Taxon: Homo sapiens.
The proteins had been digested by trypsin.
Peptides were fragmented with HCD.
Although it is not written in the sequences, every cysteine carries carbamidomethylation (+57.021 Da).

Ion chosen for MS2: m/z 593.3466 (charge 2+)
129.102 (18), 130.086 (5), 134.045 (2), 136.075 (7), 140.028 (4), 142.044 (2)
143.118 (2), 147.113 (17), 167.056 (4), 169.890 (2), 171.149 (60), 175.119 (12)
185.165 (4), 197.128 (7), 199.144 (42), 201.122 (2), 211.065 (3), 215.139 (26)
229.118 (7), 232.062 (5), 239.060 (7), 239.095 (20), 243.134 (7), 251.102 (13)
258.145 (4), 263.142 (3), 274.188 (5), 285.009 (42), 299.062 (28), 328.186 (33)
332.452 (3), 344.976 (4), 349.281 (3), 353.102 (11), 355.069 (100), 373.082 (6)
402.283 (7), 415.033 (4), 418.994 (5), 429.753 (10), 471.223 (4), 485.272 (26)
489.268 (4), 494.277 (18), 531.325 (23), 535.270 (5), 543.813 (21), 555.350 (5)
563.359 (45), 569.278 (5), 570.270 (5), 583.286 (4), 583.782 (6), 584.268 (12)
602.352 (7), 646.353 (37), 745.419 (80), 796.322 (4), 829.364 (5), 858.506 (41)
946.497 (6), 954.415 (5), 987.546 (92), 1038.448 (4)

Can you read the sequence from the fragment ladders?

A precursor at m/z 593.3466 with charge 2+ means a neutral mass of 1184.679 Da.

Here is the y series, read from the C-terminus and starting from water plus a proton (19.018):
y1 175.119: +156.101 = R
y2 274.188: +99.069 = V
y3 402.283: +128.095 = K
y4 531.325: +129.042 = E
y5 646.353: +115.028 = D
y6 745.419: +99.066 = V
y7 858.506: +113.087 = L/I
y8 987.546: +129.040 = E
What remains between the final y ion and the whole peptide (MH+)? 198.14 = tentatively V + V

Reading the b ions from the N-terminus, with a proton (1.007) as the start:
b2 199.144: +198.137 = tentatively V + V
b3 328.186: +129.042 = E

Combined: <198.137>ELVDEKVR. These steps give only the mass of each gap. L is written for L/I.

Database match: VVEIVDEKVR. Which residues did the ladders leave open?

VV weighs 198.137, for the gap of 198.137.
The whole peptide comes to 1184.676 Da, against 1184.679 measured.

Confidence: near certain
Matched peaks:
- 171.149: a2
- 175.119: y1
- 199.144: b2
- 201.122: int. VE-CO
- 215.139: int. EI-CO
- 229.118: int. VE
- 243.134: int. EI
- 258.145: int. EK
- 274.188: y2
- 328.186: b3
- 402.283: y3
- 429.753: y7(2+)
- 485.272: y8-H2O(2+)
- 494.277: y8(2+)
- 531.325: y4
- 543.813: y9(2+)
- 646.353: y5
- 745.419: y6
- 858.506: y7
- 987.546: y8